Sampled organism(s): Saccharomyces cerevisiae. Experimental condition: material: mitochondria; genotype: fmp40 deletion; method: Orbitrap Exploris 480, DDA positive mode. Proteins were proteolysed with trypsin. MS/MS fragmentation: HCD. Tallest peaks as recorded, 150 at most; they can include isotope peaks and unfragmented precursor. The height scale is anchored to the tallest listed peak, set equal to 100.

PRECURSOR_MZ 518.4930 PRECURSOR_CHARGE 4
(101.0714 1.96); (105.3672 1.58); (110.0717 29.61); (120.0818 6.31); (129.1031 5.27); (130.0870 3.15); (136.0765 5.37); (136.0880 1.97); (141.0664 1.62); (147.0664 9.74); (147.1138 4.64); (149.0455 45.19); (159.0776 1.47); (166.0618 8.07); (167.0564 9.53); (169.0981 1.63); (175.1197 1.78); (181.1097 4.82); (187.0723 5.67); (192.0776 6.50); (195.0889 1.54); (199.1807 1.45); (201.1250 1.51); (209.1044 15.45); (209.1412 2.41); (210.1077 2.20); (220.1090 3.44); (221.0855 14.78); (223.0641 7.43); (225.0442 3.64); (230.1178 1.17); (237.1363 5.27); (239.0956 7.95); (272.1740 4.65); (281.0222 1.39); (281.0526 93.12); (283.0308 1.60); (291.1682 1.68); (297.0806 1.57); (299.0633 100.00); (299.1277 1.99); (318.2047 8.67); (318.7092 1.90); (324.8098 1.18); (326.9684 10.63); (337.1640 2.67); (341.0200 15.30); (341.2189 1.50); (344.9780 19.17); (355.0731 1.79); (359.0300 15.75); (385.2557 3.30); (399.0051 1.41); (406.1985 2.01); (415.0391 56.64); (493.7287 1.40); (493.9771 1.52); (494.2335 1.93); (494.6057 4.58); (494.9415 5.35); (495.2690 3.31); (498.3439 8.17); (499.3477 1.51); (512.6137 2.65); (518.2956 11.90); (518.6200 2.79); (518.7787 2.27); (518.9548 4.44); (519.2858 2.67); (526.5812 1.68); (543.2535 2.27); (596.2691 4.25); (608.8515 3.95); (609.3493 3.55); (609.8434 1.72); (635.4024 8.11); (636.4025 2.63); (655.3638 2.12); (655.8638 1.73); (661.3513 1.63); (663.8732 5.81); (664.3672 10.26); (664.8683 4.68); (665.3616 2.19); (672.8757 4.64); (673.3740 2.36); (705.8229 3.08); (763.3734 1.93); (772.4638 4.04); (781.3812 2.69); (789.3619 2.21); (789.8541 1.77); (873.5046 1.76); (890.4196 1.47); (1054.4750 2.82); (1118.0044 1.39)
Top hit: VHGEAPAFAHGYQYHN[Deamidated]GSK
Certainty: 0.90
PTMs: deamidation on N16 | Formula: C93H127N27O28 | Mass error: +4.1 ppm | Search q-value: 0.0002 | Protein: DNA-directed RNA polymerase, mitochondrial (RPO41, P13433) | Location: 627-645 | Order not shown by the fragments: G3-A5, P6-A9, G11-Y14, G17-S18
Matched peaks: 110.0717 = H immonium, 120.0818 = F immonium, 136.0765 = Y immonium, 129.1031 = y1-18, 237.1363 = b2, 147.1138 = y1, 596.2691 = y10^2, 130.0870 = y1-17, 1054.4750 = y9, 209.1412 = a2, 543.2535 = y5, 789.3619 = y14^2, 406.1985 = y4, 101.0714 = Q immonium, 494.2335 = b5, 291.1682 = y3, 526.5812 = y14^3, 195.0889 = y4-17^2, 493.9771 = y18^4 iso1, 493.7287 = y18^4